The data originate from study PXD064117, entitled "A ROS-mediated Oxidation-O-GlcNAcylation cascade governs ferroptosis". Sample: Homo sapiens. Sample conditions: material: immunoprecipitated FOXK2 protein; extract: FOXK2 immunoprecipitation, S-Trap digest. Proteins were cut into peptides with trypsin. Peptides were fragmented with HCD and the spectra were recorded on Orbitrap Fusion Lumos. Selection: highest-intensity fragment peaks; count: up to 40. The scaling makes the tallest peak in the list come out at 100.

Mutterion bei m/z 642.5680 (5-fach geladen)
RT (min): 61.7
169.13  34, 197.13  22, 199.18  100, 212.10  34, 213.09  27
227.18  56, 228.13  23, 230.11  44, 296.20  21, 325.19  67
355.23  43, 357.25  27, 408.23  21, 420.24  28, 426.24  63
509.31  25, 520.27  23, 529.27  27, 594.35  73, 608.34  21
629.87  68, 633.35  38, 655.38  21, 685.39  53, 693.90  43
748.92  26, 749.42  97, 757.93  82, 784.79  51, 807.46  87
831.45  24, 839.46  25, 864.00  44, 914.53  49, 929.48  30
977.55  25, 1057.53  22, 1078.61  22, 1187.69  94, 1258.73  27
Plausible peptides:
1. IIQTAQTTPVQTVTIVQQAPLGQH(+57.02)QLPIK | leaning
Fragment matches:
169.13  34 internal-PV-CO, 197.13  22 internal-PV, 199.18  100 a2, 212.10  34 internal-QT-H2O, 213.09  27 ?
227.18  56 b2, 228.13  23 internal-VQ, 230.11  44 internal-QT, 296.20  21 ?, 325.19  67 internal-PVQ
355.23  43 b3, 357.25  27 y3, 408.23  21 ?, 420.24  28 ?, 426.24  63 internal-TPVQ
509.31  25 b5-H2O, 520.27  23 ?, 529.27  27 ?, 594.35  73 y10++, 608.34  21 ?
629.87  68 y11++, 633.35  38 ?, 655.38  21 b6, 685.39  53 y12-NH3++, 693.90  43 y12++
748.92  26 ?, 749.42  97 y13-NH3++, 757.93  82 y13++, 784.79  51 y21+++, 807.46  87 y14++
831.45  24 ?, 839.46  25 b8-H2O, 864.00  44 y15++, 914.53  49 y16++, 929.48  30 ?
977.55  25 y8, 1057.53  22 ?, 1078.61  22 y19++, 1187.69  94 y10, 1258.73  27 y11